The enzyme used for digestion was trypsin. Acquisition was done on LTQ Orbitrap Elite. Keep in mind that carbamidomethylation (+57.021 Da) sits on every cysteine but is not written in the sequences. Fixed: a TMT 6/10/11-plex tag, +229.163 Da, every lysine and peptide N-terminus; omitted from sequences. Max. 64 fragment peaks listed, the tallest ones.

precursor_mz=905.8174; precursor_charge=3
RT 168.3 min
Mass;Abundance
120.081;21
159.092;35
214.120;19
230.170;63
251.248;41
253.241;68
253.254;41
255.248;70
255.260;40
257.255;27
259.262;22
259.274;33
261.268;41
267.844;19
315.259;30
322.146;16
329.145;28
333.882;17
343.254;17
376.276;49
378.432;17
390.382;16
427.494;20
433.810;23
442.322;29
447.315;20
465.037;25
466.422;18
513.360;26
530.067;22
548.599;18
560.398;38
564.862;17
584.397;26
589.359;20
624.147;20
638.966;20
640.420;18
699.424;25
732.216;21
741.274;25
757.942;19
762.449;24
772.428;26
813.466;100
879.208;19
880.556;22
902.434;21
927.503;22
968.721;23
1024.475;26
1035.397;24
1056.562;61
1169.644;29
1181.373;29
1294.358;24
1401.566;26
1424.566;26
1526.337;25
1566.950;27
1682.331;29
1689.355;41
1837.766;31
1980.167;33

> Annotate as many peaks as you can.
376.276 [y1], 447.315 [y2], 560.398 [y3], 762.449 [y5], 343.254 [b1], 442.322 [b2], 513.360 [b3], 584.397 [b4], 699.424 [b5], 813.466 [b7], 1056.562 [b9], 1169.644 [b10], 315.259 [a1], 329.145 [VND internal], 159.092 [W immonium], 230.170 [tag ion]

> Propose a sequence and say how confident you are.
1) IVAADGGWGIVNDINNDSDLAK	0.99